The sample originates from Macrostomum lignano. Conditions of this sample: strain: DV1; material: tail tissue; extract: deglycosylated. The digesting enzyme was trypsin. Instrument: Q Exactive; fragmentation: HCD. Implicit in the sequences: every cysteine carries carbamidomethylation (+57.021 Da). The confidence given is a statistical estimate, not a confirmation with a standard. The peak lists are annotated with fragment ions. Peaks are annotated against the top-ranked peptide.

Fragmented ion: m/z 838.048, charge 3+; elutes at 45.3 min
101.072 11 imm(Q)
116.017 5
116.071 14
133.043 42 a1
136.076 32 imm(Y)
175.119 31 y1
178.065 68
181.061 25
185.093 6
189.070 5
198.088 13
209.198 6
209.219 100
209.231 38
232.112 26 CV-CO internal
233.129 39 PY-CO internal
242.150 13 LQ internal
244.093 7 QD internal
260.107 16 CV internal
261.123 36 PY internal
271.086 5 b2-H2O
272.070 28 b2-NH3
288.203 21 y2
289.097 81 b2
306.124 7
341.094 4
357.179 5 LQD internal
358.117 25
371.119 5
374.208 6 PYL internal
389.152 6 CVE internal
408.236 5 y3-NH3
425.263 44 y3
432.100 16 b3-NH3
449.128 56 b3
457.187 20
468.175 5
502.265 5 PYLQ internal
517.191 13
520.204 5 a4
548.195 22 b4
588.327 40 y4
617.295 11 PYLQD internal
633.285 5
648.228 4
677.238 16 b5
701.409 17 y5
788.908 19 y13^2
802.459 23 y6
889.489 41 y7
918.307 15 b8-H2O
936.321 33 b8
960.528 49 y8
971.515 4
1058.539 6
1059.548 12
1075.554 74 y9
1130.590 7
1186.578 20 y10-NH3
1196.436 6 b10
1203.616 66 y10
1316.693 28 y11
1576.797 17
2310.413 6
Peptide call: CQCVEGSDPYLQDASTLYHIR - confident
Modifications: only the fixed ones
Molecular formula: C106H162N30O37S2
Calculated monoisotopic mass: 2511.1159 Da
Share of listed intensity explained: 71%
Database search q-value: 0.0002
Observed mass: 2511.122 Da
Stretches of unproven order: C1-Q2, G6-D8, P9-Y10